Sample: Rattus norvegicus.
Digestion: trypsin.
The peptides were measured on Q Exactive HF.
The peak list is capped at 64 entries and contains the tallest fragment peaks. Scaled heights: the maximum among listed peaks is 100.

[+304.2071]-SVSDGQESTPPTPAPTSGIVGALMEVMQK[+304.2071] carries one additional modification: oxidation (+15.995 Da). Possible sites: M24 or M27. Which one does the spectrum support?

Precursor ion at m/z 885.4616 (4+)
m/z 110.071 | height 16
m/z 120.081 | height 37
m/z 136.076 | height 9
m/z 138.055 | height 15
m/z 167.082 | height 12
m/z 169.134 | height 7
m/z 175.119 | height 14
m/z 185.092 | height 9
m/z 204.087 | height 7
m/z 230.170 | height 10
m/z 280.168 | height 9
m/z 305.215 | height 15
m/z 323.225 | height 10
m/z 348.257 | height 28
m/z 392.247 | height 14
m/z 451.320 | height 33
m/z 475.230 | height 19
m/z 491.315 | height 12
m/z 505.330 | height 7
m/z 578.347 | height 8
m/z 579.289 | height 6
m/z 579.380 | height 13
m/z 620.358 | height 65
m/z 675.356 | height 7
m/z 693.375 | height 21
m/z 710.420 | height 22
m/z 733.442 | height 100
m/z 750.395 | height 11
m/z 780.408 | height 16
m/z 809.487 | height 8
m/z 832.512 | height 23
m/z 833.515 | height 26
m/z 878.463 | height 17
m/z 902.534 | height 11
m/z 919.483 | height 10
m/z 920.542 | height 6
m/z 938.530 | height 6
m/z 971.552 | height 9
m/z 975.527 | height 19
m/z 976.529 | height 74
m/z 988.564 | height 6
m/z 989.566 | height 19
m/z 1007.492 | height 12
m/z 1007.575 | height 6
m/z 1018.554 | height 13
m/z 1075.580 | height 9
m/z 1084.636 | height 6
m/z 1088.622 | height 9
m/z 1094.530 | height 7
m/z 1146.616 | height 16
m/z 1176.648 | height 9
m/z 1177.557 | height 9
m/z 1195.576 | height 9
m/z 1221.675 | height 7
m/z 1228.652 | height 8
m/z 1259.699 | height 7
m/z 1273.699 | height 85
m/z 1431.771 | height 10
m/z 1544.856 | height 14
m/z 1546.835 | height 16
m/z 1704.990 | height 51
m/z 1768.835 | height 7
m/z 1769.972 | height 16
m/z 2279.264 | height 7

For y3 at 710.420, y4 at 809.487 and y5 at 938.530, M24 gives a match and placement on M27 gives none. The peptide is [+304.2071]-SVSDGQESTPPTPAPTSGIVGALM[+15.9949]EVMQK[+304.2071]; the site is M24.

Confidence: 0.99
Matched peaks: 305.215 -> cleaved tag, 392.247 -> b1, 451.320 -> y1, 491.315 -> b2, 578.347 -> b3, 579.380 -> y2, 693.375 -> b4, 710.420 -> y3, 750.395 -> b5, 809.487 -> y4, 938.530 -> y5, 976.529 -> y16++, 1007.492 -> b7, 1075.580 -> y18++, 1094.530 -> b8, 1177.557 -> b9-H2O, 1195.576 -> b9